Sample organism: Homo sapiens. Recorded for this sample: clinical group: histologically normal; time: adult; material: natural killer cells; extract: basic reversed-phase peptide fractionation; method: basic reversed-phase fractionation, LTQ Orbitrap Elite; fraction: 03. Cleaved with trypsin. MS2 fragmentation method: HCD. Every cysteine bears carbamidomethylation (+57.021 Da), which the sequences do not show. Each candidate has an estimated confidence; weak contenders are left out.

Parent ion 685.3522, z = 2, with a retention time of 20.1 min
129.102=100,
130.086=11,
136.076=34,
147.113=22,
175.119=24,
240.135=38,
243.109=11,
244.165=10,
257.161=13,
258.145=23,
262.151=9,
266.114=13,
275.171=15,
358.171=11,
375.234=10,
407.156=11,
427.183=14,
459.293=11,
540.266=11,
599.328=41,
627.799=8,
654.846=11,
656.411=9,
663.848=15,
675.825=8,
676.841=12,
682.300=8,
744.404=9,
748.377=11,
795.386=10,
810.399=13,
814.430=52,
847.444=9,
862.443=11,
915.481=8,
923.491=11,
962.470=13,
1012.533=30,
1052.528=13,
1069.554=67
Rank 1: [Carbamyl]-EKGPTPEEAIQK
Estimated probability: 0.99
Modifications: carbamylation on the N-terminus; Molecular formula: C58H96N16O22; Error: +1.0 ppm; Cleavages seen: 8 of 11; Protein's organism: Homo sapiens; Precursor neutral mass: 1368.690 Da
What each peak is:
y1-H2O	129.102
y10	1069.554
y7	814.430
y11^2	599.328
y9	1012.533
y2-NH3	258.145
y1	147.113
y2	275.171
int PEEA	427.183
y10-NH3	1052.528
y2-H2O	257.161
precursor-NH3^2	676.841
y4	459.293
int PEEAI	540.266
b3	358.171
y1-NH3	130.086
y8	915.481